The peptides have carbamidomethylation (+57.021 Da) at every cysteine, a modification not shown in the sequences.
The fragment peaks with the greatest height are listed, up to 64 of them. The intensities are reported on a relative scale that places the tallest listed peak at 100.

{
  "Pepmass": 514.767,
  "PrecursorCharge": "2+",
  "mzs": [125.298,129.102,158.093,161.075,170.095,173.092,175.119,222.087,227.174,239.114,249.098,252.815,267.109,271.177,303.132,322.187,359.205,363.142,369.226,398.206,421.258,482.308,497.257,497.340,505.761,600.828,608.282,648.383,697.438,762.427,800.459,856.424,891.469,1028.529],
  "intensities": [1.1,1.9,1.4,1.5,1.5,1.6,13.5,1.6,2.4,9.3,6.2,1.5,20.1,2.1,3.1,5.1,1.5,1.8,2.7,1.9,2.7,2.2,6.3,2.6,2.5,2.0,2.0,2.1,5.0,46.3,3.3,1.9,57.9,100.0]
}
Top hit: HENNLVFR
Match confidence: 0.99
Alternatives: -
Modified residues: none
Share of listed intensity explained: 85%
Cleavages seen: 6 of 7
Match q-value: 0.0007
Neutral mass: 1027.519 Da
Labelled peaks: {"158.09": "y1-NH3", "175.12": "y1", "239.11": "a2", "249.10": "b2-H2O", "267.11": "b2", "322.19": "y2", "363.14": "b3-H2O", "421.26": "y3", "505.76": "p-H2O 2+", "608.28": "b5", "648.38": "y5", "762.43": "y6", "891.47": "y7", "1028.53": "p"}

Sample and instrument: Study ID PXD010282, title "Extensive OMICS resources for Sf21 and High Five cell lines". Organisms in this study: Spodoptera frugiperda and Trichoplusia ni. The sample: strain: High Five; material: cells; extract: tryptic peptides, high pH reversed-phase prefractionated; method: MaxQuant Andromeda peak list, HCD FTMS. The proteins underwent trypsin digestion. Fragment m/z values are singly charged equivalents where a charge could be assigned, and as recorded otherwise.